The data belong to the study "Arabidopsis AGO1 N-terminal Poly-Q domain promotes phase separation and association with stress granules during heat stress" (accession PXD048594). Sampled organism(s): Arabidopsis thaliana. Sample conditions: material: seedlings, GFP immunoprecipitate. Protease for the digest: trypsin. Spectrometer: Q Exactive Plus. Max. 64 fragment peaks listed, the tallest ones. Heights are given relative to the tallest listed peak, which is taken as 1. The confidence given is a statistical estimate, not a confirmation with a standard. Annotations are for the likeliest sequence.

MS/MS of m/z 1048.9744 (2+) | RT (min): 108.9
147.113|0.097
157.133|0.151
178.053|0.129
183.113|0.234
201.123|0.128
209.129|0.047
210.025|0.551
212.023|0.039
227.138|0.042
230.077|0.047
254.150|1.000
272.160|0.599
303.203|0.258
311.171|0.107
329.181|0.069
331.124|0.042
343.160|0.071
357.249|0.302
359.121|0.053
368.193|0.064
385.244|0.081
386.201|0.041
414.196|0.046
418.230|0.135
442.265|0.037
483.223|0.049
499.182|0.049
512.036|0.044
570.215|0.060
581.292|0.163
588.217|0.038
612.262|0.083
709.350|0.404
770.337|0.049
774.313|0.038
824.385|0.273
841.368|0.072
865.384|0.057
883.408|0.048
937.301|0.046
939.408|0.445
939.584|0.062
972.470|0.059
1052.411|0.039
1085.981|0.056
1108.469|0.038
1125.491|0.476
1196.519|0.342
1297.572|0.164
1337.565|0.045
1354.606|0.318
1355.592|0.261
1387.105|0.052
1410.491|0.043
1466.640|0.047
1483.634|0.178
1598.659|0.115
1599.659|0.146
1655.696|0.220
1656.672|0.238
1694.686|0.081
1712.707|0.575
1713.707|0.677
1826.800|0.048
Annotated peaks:
m/z 147.113: y1
m/z 303.203: y3
m/z 418.230: y4
m/z 581.292: y5
m/z 709.350: y7
m/z 824.385: y8
m/z 939.408: y9
m/z 1125.491: y10
m/z 1196.519: y11
m/z 1297.572: y12
m/z 1354.606: y13
m/z 1483.634: y14
m/z 1598.659: y15
m/z 1655.696: y16
m/z 1712.707: y17
m/z 201.123: b2
m/z 272.160: b3
m/z 385.244: b4
m/z 442.265: b5
m/z 972.470: b11
m/z 1108.469: y10-NH3
m/z 1337.565: y13-NH3
m/z 1694.686: y17-H2O
m/z 183.113: b2-H2O
m/z 254.150: b3-H2O
m/z 883.408: b10-H2O
m/z 357.249: a4
m/z 230.077: internal-GGD
m/z 329.181: internal-SAIG
m/z 343.160: internal-IGGD
m/z 359.121: internal-GGDE
m/z 1599.659: y15 iso1
m/z 1713.707: y17 iso1
Candidate peptides: {"LSAIGGDEGTAWDDGAYDGVK": "very strong"}
Elemental formula: C90H133N23O35
Explained intensity: 75%
Cleavages seen: 17 of 20